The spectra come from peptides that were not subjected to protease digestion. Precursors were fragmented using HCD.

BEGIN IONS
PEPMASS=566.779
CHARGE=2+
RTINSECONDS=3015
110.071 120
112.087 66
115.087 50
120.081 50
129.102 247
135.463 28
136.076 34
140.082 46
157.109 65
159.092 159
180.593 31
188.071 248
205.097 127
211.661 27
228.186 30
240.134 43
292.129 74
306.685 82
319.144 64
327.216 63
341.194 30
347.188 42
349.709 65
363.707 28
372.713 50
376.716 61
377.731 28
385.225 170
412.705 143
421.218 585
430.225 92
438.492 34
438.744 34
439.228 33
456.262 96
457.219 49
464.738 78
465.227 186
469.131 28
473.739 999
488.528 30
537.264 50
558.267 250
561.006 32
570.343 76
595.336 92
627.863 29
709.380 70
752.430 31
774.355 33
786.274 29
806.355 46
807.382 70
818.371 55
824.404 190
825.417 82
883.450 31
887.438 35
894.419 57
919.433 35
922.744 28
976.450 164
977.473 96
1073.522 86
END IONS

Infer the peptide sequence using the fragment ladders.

Given a precursor m/z of 566.779 and a charge of 2+, the neutral mass equals 1131.543 Da.

y ions, from the C-terminus, starting at water plus a proton (19.018):
y1 205.097: +186.079 = W
y2 292.129: +87.032 = S
y 806.355: +514.226 = unidentified residues
y 919.433: +113.078 = L/I
y 976.450: +57.017 = G
What remains between the final y ion and the whole peptide (MH+)? 156.10 = R

We read the b series from the N-terminus, starting from a proton (1.007):
b 327.216: +326.209 = unidentified residues
b 456.262: +129.046 = E

The complement of y 292.129 lies 385.17 from b 456.262: unidentified residues

The steps fix RGLE(385.17 Da)SW, where a mass stands for residues that they leave open. I and L are not distinguished.

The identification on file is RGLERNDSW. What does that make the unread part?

- RND: calculated 385.171, observed 385.17
Total: 1131.542 Da calculated, 1131.543 Da from the precursor.

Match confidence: near certain
Peak assignments: b7++ (421.218), precursor-NH3++ (558.267), b7-NH3+ (824.404), y8+ (976.450), Imm-W (159.092), b7-NH3++ (412.705), y1+ (205.097), b4+ (456.262), b5-NH3+ (595.336), b5++ (306.685), b8++ (464.738), y2+ (292.129), b6-NH3+ (709.380), Imm-R-NH3 (112.087), b3+ (327.216), y6+ (806.355), y7+ (919.433), b4-NH3+ (439.228), b6++ (363.707)